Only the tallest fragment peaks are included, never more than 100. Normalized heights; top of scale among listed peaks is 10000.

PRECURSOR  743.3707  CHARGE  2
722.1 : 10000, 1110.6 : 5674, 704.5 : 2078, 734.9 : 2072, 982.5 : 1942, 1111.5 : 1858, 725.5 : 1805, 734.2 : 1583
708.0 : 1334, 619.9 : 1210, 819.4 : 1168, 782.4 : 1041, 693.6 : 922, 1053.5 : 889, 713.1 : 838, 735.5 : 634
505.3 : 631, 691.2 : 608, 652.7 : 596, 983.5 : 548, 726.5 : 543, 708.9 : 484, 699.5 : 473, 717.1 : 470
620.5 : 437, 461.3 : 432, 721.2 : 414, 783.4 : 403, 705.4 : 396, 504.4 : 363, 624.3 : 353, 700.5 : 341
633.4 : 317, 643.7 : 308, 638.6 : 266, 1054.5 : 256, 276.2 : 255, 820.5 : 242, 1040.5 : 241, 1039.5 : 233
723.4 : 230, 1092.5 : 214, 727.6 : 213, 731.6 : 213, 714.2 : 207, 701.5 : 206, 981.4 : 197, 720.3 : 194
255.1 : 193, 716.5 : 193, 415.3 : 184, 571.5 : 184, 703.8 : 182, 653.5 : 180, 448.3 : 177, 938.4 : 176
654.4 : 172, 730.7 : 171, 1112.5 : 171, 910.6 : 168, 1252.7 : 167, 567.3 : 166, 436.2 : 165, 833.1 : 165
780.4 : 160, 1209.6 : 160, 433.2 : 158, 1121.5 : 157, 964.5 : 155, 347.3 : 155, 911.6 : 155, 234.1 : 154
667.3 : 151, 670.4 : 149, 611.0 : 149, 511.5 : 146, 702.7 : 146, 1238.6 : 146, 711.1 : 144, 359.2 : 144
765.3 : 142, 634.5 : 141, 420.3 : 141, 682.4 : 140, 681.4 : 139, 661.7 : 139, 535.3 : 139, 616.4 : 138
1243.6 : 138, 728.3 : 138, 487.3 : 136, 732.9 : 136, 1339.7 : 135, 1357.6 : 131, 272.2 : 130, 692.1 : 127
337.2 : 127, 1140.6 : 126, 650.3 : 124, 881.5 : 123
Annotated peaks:
505.3: y_5
633.4: y_6
704.5: y_7
819.4: y_8
982.5: y_9
1053.5: y_10
1110.6: y_11
619.9: y_12^2
693.6: y_13^2
504.4: b_5
782.4: b_7
1092.5: y_11-18
734.2: precursor-18^2
634.5: y_6 isotope
705.4: y_7 isotope
783.4: b_7 isotope
820.5: y_8 isotope
983.5: y_9 isotope
1054.5: y_10 isotope
1111.5: y_11 isotope
Proposed peptide: (carb)-GFKGAYDAQGTLSK [high, 85%]; alternatively none of these [very low, 15%]
Mods: carbamylation on the N-terminus
Elemental formula: C65H100N18O22
Intensity explained: 40%
Bonds covered: 9 of 13
Observed mass: 1484.727 Da
Order taken from the database: G10-K14

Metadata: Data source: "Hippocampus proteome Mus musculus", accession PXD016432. Source organism: Mus musculus. Proteins were proteolysed with trypsin. Fragmentation by CID; spectra measured on Orbitrap Fusion ETD. The fragment scans are low resolution (about ±0.5 m/z).